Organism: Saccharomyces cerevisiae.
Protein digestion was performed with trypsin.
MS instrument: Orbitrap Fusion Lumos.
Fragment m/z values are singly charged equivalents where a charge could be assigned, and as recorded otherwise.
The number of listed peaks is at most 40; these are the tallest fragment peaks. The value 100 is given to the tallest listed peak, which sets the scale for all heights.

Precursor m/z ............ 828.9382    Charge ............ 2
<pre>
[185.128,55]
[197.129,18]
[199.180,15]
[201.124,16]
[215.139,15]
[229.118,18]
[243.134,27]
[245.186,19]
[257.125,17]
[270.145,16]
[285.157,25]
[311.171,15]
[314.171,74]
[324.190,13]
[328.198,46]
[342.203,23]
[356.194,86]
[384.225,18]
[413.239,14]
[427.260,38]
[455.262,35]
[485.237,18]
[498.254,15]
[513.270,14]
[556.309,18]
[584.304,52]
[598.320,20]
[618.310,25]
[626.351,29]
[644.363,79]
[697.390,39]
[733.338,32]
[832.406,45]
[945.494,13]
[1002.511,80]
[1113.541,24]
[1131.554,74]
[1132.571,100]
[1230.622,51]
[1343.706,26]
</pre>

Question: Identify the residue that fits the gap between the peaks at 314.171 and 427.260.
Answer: A residue mass of 113.084, that of leucine or isoleucine (L/I), matches the observed gap of 113.089.

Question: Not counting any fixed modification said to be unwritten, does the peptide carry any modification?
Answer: No, there is none to report.

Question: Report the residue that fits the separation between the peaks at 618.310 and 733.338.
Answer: Observed 115.028, residue mass 115.027, matched to aspartate (D).

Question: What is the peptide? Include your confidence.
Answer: AIELVEGIVDEDNLK [confident]

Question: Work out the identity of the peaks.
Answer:
ion	m/z
b2	185.13
b3	314.17
internal ELV-H2O	324.19
internal ELV	342.20
b4	427.26
y5	618.31
y6	733.34
y7	832.41
y8	945.49
y9	1002.51
y10-H2O	1113.54
y10	1131.55
y11	1230.62
y12	1343.71

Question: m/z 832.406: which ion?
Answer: The signal at m/z 832.406 corresponds to y7, namely the last 7 residues (VDEDNLK), charge 1+.